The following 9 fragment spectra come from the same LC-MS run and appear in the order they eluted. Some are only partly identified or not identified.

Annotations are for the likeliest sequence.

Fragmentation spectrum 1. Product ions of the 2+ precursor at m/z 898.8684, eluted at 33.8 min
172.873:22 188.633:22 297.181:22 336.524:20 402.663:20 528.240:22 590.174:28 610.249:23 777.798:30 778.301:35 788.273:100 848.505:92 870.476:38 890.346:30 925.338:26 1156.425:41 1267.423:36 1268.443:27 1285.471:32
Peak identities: 590.174 is y5, 777.798 is y14++, 778.301 is y14++ iso1, 788.273 is y7, 890.346 is p-NH3++, 925.338 is y8, 1156.425 is y10, 1267.423 is y11-NH3
Peptide call: IENGVQAC[+57.0215]HPTGC[+57.0215]GHC[+57.0215] [0.90]
Calculated monoisotopic mass: 1795.7189 Da
Share of listed intensity explained: 49%
Bonds covered: 5 of 15
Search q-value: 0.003

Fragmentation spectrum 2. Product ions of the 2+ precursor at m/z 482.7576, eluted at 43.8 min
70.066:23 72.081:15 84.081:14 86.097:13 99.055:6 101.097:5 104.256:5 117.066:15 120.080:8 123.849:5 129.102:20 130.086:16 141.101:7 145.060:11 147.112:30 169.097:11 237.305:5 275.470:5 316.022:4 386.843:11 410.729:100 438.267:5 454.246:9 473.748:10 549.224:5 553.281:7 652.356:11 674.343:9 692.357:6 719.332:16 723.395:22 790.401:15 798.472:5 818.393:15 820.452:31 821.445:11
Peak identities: 70.066 is immonium P, 72.081 is immonium V, 84.081 is immonium K-NH3, 117.066 is a2, 129.102 is y1-H2O, 130.086 is y1-NH3, 141.101 is internal PA-CO, 145.060 is b2, 147.112 is y1, 169.097 is internal PA, 410.729 is y8++, 454.246 is y9++, 473.748 is p-H2O++, 549.224 is b6, 652.356 is y6, 719.332 is b8, 723.395 is y7, 790.401 is a9, 818.393 is b9, 820.452 is y8
Peptide call: GSPAVDVAVK + a sodium ion in place of a proton (+21.982 Da) (site open) [0.90]

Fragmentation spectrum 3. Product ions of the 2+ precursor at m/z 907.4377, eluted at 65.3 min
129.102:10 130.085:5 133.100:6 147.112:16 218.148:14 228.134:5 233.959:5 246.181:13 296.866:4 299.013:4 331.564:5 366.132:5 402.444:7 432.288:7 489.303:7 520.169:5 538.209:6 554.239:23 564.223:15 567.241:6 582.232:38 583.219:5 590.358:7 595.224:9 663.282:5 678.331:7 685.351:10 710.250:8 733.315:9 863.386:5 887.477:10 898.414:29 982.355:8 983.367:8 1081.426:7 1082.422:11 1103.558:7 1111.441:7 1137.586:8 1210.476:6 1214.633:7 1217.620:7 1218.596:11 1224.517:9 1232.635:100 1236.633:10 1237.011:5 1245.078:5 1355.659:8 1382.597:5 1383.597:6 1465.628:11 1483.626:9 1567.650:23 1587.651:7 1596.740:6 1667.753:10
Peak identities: 129.102 is y1-H2O, 130.085 is y1-NH3, 147.112 is y1, 218.148 is y2, 432.288 is y4, 489.303 is y5, 554.239 is a5, 564.223 is b5-H2O, 582.232 is b5, 590.358 is y6, 663.282 is b12++, 685.351 is y13++, 733.315 is b14-H2O++, 898.414 is p-H2O++, 1111.441 is b10, 1214.633 is y12-H2O, 1224.517 is b11, 1232.635 is y12, 1382.597 is b13, 1383.597 is b13 iso1, 1465.628 is b14-H2O, 1483.626 is b14, 1596.740 is b15, 1667.753 is b16
Peptide call: C[+39.9949]TVTHPESDTLTGTIAK [0.70]

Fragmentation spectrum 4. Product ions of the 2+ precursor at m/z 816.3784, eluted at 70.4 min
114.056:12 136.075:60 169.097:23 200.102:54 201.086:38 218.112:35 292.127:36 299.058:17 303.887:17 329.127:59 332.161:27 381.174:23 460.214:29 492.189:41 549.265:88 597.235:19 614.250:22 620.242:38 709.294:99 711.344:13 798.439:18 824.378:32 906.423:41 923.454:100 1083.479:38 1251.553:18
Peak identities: 136.075 is immonium Y, 169.097 is internal PA, 200.102 is y2-H2O, 201.086 is y2-NH3, 218.112 is y2, 292.127 is internal YQ, 329.127 is internal C[+57.0215]PA, 332.161 is internal PAY, 381.174 is y3, 460.214 is internal PAYQ, 492.189 is internal C[+57.0215]PAY, 549.265 is y5, 614.250 is b5, 709.294 is y6, 824.378 is b7, 906.423 is b8-NH3, 923.454 is b8, 1083.479 is b9
Peptide call: NQQQDPLVC[+57.0215]PAYQA [0.90]
Calculated monoisotopic mass: 1630.7410 Da
Share of listed intensity explained: 85%
Bonds covered: 6 of 13
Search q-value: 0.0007

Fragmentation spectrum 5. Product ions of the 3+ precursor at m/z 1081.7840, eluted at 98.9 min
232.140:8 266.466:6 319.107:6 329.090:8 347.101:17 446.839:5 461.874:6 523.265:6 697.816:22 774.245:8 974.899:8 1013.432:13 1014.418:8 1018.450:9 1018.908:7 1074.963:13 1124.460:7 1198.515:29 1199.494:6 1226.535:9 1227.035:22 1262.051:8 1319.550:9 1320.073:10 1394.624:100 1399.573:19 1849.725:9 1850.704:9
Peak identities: 232.140 is y2, 319.107 is a3, 329.090 is b3-H2O, 347.101 is b3, 523.265 is y4, 697.816 is y12++, 774.245 is b7-H2O, 974.899 is y17++, 1013.432 is y8, 1074.963 is y19++, 1124.460 is y9-NH3, 1198.515 is y10, 1226.535 is y22++, 1227.035 is y22++ iso1, 1262.051 is y23++, 1319.550 is y24++, 1394.624 is y12, 1399.573 is y25++, 1849.725 is b17
Peptide call: EGC[+57.0215]VC[+57.0215]DAGFVLSGDTC[+57.0215]VPVGQC[+57.0215]GC[+57.0215]LYQGR + a sodium ion in place of a proton (+21.982 Da) (site open) [0.40]

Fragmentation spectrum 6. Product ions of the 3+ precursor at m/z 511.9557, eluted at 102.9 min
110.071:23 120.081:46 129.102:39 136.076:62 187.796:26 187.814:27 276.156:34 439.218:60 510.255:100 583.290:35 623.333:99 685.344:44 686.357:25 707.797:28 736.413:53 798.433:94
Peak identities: 120.081 is immonium F, 129.102 is y1-H2O, 623.333 is y5, 685.344 is b6, 736.413 is y6, 798.433 is b7
Peptide call: EQGEKIILEFLSK [0.80]

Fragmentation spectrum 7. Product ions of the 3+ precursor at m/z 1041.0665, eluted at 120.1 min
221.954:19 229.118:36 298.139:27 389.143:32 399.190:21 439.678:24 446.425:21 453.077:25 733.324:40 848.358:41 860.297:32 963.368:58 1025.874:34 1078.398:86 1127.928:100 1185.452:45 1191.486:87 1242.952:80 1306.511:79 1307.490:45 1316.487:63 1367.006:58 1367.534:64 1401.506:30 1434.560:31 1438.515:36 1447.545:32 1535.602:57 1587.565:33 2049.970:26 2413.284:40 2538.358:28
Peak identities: 229.118 is b2, 389.143 is b3, 733.324 is y5, 848.358 is y6, 963.368 is y7, 1078.398 is y8, 1185.452 is y18++, 1191.486 is y9, 1242.952 is y19++, 1306.511 is y10, 1307.490 is y20-H2O++, 1316.487 is y20++, 1367.006 is y21++, 1434.560 is y11, 1438.515 is y22-NH3++, 1535.602 is y12
Peptide call: IDC[+57.0215]TFDDGFC[+57.0215]FWTQDLDDDNEWER, carrying a sodium ion in place of a proton (+21.982 Da) at an undetermined site [0.90]

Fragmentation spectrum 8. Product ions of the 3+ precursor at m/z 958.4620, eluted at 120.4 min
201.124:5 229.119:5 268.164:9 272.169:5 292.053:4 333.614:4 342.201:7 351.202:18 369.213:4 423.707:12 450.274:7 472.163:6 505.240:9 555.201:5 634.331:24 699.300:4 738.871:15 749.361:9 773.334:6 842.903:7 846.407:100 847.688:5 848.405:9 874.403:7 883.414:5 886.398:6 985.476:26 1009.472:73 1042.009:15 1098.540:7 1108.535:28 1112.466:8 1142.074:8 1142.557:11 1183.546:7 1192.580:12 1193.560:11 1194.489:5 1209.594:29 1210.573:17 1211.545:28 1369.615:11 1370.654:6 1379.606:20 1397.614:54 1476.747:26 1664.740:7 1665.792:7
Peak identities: 201.124 is internal SL, 268.164 is internal PGL, 272.169 is y2, 369.213 is internal PGLT, 423.707 is y7++, 472.163 is b5-H2O, 505.240 is y8++, 634.331 is y5, 738.871 is y13++, 749.361 is y6, 773.334 is b8-H2O, 846.407 is y7, 886.398 is b9-H2O, 985.476 is y17++, 1009.472 is y8, 1042.009 is y18++, 1098.540 is y19++, 1108.535 is y9, 1112.466 is b11, 1142.074 is y20++, 1183.546 is a12, 1192.580 is y21++, 1209.594 is y10, 1211.545 is b12, 1369.615 is a13, 1379.606 is b13-H2O, 1397.614 is b13, 1476.747 is y13
Peptide call: ESDGTTSLIGEVWPGLTVYPDFTNPR and a sodium ion in place of a proton (+21.982 Da), position not fixed by the fragments [0.90]

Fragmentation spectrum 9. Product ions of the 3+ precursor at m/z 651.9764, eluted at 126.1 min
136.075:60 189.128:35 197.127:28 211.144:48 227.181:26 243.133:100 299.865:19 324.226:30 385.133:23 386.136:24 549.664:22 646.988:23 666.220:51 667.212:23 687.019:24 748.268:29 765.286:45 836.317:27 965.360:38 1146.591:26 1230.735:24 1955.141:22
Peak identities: 136.075 is immonium Y, 211.144 is internal PL, 243.133 is y2-H2O, 324.226 is internal PLL, 666.220 is b5, 748.268 is b6-NH3, 765.286 is b6, 836.317 is b7, 965.360 is b8
Peptide call: QC[+57.0215]DDFVAEYEPLLLEI [0.90]
Calculated monoisotopic mass: 1952.9077 Da
Share of listed intensity explained: 57%
Bonds covered: 4 of 15
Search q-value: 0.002

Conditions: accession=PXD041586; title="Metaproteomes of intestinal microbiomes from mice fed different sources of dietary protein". Experimental condition: strain: C57BL/6J; material: feces; treatment: 20% casein protein diet. The digesting enzyme was trypsin. Acquired on Q Exactive HF with HCD.